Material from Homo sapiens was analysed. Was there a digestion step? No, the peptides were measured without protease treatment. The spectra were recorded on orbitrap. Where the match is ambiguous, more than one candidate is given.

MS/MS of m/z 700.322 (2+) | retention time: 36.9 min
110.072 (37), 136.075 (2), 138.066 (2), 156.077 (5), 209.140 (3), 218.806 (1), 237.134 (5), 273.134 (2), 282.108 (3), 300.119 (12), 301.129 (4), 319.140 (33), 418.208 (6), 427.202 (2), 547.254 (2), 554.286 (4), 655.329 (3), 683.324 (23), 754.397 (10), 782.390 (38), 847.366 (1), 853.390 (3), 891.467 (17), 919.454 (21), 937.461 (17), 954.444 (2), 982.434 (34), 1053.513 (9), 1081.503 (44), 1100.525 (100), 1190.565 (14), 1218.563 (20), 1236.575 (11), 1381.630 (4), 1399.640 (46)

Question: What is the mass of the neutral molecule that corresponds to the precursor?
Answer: First m/z − 1.00728, then × 2: 1398.629 Da.

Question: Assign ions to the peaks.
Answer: y8 1100.525; prec 1399.640; b9 1081.503; internal PRYHEV 782.390; imm. H 110.072; b8 982.434; y2 319.140; internal PRYHE 683.324; b10 1218.563; a10 1190.565; b3 300.119; a9 1053.513; y3 418.208; internal VH 237.134; internal PRYH 554.286; y2-H2O 301.129; b7 853.390; b3-H2O 282.108; internal VH-CO 209.140; b7^2 427.202; y4 547.254; imm. Y 136.075; a8 954.444; y6 847.366

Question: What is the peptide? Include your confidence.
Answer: PSDPRYHEVHY - 99%

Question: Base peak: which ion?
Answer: The ion observed at m/z 1100.525 is y8. It represents the last 8 residues (PRYHEVHY), charge 1+.

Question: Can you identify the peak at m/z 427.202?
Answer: You are looking at b7^2 at m/z 427.202, which corresponds to the first 7 residues (PSDPRYH), charge 2+.